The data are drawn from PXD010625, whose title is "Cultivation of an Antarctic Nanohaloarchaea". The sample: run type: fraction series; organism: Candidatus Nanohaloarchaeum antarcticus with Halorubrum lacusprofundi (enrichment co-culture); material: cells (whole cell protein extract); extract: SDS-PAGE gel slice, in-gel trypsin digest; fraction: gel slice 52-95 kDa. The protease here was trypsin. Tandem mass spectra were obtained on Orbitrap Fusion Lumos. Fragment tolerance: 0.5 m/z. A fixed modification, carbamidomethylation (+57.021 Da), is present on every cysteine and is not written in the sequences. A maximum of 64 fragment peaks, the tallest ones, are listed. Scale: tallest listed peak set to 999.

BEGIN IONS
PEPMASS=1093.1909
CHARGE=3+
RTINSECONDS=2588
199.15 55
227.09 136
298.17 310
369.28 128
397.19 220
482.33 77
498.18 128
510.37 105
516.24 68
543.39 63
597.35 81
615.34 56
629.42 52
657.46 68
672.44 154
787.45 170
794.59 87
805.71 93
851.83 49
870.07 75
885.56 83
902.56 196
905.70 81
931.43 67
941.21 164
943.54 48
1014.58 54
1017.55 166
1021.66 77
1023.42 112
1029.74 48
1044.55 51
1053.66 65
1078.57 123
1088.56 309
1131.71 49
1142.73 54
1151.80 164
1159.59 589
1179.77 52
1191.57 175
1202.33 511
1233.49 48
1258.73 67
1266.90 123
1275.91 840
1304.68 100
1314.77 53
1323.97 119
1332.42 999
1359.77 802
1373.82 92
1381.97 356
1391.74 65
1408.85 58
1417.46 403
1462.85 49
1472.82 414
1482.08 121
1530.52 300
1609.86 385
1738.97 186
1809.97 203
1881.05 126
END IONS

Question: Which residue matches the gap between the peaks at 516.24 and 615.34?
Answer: Spacing 99.10 -> valine (V), residue mass 99.07.

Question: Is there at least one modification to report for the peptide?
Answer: The answer is no.

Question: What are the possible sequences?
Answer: SMPEAVLFTEEYAAEHLSIAADDDEALLAR (prob. 0.99)

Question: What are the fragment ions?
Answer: 1332.42 (y24++) | 1275.91 (y23++) | 1359.77 (y13) | 1159.59 (y11) | 1202.33 (y22++) | 1472.82 (y14) | 1417.46 (y26++) | 1609.86 (y15) | 1381.97 (y25++) | 298.17 (b3-H2O) | 1088.56 (y10) | 1530.52 (y28++) | 1809.97 (y17) | 902.56 (y8) | 1738.97 (y16) | 787.45 (y7) | 1017.55 (y9) | 1151.80 (y21++) | 941.21 (y18++) | 672.44 (y6) | 498.18 (b5-H2O) | 1881.05 (y18) | 1266.90 (y23-H2O++) | 1482.08 (y27++) | 805.71 (y15++) | 885.56 (y8-NH3) | 597.35 (b6-H2O) | 905.70 (y17++) | 870.07 (y16++) | 516.24 (b5) | 543.39 (y5) | 615.34 (b6) | 1179.77 (b22-H2O++)

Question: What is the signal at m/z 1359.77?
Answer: The peak at m/z 1359.77 belongs to y13, i.e. the last 13 residues (SIAADDDEALLAR), charge 1+.